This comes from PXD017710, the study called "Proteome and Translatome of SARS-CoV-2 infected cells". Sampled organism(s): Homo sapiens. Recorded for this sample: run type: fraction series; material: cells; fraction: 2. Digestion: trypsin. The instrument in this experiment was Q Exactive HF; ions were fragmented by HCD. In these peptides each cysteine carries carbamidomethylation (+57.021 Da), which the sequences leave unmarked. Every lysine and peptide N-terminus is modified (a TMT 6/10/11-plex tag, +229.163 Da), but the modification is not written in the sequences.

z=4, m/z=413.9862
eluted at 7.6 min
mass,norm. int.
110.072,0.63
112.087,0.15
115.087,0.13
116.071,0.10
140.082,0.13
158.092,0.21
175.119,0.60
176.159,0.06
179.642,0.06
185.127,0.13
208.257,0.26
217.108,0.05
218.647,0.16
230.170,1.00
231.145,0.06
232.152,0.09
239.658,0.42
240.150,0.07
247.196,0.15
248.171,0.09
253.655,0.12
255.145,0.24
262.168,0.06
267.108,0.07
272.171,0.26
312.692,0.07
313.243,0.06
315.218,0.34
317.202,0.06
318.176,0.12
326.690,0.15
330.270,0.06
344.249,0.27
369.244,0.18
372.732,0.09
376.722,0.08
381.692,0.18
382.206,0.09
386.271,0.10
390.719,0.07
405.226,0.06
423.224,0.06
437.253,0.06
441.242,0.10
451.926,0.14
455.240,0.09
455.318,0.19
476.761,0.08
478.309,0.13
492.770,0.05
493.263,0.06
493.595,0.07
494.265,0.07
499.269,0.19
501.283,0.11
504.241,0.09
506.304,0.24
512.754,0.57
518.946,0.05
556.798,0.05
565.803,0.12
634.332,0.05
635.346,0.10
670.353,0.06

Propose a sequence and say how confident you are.
RHEQEDKPR (confident)

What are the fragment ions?
175.119 y1; 272.171 y2; 315.218 y3^2+; 372.732 y4^2+; 437.253 y5^2+; 501.283 y6^2+; 565.803 y7^2+; 634.332 y8^2+; 423.224 y8^3+; 386.271 b1; 262.168 b2^2+; 326.690 b3^2+; 390.719 b4^2+; 455.240 b5^2+; 512.754 b6^2+; 158.092 y1-17; 255.145 y2-17; 492.770 y6-17^2+; 556.798 y7-18^2+; 506.304 b2-17; 253.655 b2-17^2+; 635.346 b3-17; 318.176 b3-17^2+; 382.206 b4-17^2+; 504.241 b6-17^2+; 267.108 internal HE; 455.318 internal KP; 110.072 imm(H); 112.087 imm(R-17); 230.170 cleaved tag